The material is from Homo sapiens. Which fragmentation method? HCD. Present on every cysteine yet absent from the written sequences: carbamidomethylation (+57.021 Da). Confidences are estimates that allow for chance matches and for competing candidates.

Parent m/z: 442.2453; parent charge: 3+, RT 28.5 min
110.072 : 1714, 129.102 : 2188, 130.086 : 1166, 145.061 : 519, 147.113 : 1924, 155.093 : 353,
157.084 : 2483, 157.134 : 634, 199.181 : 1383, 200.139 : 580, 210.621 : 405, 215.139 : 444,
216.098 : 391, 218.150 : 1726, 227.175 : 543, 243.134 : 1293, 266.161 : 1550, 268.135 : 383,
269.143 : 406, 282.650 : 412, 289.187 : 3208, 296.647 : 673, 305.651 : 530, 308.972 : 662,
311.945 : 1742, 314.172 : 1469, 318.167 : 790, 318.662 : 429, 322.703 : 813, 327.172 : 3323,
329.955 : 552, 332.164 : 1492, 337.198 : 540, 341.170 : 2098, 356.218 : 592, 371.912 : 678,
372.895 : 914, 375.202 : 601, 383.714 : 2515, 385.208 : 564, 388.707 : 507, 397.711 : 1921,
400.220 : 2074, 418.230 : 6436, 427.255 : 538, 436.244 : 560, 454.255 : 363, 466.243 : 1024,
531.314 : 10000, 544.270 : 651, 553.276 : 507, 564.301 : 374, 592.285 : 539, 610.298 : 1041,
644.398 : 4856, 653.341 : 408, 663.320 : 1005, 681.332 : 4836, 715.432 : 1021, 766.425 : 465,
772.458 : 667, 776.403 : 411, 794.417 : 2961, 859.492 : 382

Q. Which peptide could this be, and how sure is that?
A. HKAESGALIEAAK
Confidence: near certain

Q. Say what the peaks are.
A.
147.113 y1 +K
218.150 y2 +A
289.187 y3 +A
418.230 y4 +E
531.314 y5 +I
644.398 y6 +L
322.703 y6 2+
715.432 y7 +A
772.458 y8 +G
859.492 y9 +S
266.161 b2 +HK
337.198 b3 +A
466.243 b4 +E
553.276 b5 +S
610.298 b6 +G
305.651 b6 2+
681.332 b7 +A
341.170 b7 2+
794.417 b8 +L
397.711 b8 2+
454.255 b9 2+ +I
129.102 y1-H2O
130.086 y1-NH3
200.139 y2-H2O
400.220 y4-H2O
268.135 b5-H2O 2+
592.285 b6-H2O
296.647 b6-H2O 2+
663.320 b7-H2O
332.164 b7-H2O 2+
776.403 b8-H2O
388.707 b8-H2O 2+
653.341 a7
766.425 a8
436.244 precursor-H2O 3+
145.061 internal SG
199.181 internal LI-CO
215.139 internal IE-CO
216.098 internal SGA
227.175 internal LI
243.134 internal IE
314.172 internal IEA
356.218 internal LIE
385.208 internal IEAA
427.255 internal ALIE
110.072 Imm-H

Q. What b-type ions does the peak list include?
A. b2, b3, b4, b5, b6, b7, b8 and b9.